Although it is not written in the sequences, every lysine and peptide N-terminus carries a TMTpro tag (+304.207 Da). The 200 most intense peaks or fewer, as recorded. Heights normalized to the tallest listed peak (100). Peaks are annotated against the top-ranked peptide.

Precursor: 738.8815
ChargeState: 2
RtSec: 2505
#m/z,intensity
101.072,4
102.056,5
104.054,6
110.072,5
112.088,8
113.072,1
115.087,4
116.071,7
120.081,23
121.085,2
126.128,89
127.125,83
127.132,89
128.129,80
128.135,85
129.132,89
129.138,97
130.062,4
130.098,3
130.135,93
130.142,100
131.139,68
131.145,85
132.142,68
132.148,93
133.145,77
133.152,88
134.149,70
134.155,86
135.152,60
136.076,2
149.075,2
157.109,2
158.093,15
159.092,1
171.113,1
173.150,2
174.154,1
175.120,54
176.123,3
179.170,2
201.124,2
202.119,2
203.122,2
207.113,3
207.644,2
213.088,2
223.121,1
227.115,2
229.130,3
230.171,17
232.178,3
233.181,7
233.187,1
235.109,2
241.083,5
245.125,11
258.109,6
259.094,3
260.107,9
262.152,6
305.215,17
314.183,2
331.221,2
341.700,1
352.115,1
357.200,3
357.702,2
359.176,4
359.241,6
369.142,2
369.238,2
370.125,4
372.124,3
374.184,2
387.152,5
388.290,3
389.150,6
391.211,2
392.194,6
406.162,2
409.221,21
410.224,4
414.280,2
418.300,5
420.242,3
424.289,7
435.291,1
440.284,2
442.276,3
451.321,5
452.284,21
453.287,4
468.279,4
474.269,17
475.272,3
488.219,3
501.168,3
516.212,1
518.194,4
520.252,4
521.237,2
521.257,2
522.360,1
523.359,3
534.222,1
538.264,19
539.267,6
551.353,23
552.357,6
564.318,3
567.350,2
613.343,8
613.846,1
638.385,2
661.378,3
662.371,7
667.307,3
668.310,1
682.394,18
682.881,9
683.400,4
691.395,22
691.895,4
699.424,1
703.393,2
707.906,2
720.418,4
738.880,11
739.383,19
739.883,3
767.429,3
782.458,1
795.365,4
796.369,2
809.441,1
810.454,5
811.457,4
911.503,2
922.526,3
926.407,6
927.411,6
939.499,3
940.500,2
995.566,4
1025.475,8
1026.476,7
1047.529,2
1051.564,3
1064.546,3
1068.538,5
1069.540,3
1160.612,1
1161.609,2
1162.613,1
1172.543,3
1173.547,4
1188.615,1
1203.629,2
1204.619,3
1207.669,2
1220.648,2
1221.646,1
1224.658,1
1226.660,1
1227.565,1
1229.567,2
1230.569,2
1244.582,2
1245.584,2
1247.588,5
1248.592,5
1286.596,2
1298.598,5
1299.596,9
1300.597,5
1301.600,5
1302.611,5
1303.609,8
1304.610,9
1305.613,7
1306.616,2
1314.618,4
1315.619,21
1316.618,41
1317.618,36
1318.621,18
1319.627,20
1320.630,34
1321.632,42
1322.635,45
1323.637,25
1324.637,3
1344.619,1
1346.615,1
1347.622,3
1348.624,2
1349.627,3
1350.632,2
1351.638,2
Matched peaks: 175.120 y1, 262.152 y2, 409.221 y3, 538.264 y4, 667.307 y5, 795.365 y6, 926.407 y7, 1025.475 y8, 452.284 b1, 551.353 b2, 682.394 b3, 810.454 b4, 939.499 b5, 1068.538 b6, 157.109 y1-H2O, 158.093 y1-NH3, 245.125 y2-NH3, 391.211 y3-H2O, 392.194 y3-NH3, 520.252 y4-H2O, 521.237 y4-NH3, 424.289 a1, 523.359 a2, 782.458 a4, 911.503 a5, 738.880 precursor 2+, 359.176 int. VMQ, 369.142 int. QEE-H2O, 387.152 int. QEE, 389.150 int. MQE, 406.162 int. EEF, 488.219 int. VMQE, 518.194 int. MQEE, 534.222 int. QEEF, 101.072 Q immonium, 102.056 E immonium, 104.054 M immonium, 112.088 R-NH3 immonium, 120.081 F immonium, 305.215 cleaved tag, 126.128 reporter ion, 127.125 reporter ion, 127.132 reporter ion, 128.129 reporter ion, 128.135 reporter ion, 129.132 reporter ion, 129.138 reporter ion, 130.135 reporter ion, 130.142 reporter ion, 131.139 reporter ion, 131.145 reporter ion, 132.142 reporter ion, 132.148 reporter ion, 133.145 reporter ion, 133.152 reporter ion, 134.149 reporter ion, 134.155 reporter ion, 135.152 reporter ion, 121.085 F immonium iso1, 176.123 y1 iso1, 410.224 y3 iso1, 453.287 b1 iso1, 521.257 y4-H2O iso1, 539.267 y4 iso1, 552.357 b2 iso1, 668.310 y5 iso1, 683.400 b3 iso1, 739.383 precursor 2+ iso1, 739.883 precursor 2+ iso2, 796.369 y6 iso1, 811.457 b4 iso1, 927.411 y7 iso1, 940.500 b5 iso1, 1026.476 y8 iso1, 1069.540 b6 iso1
First choice: FVMQEEFSR, confident
Modifications: only the fixed ones | Error: +5.5 ppm | Bonds covered: 8 of 8 | Taxon: Mus musculus

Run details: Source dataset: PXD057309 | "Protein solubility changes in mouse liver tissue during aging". The sample was taken from Mus musculus. The study examines how protein solubility changes in mouse liver with age, profiling soluble and insoluble (insolubilome) protein fractions. Liver tissue fractions from mice of different ages were TMT 18-plex labelled, pooled and fractionated, so each run holds all conditions. Digestion enzyme: trypsin. MS2 spectra: HCD, acquired on Orbitrap Exploris 480.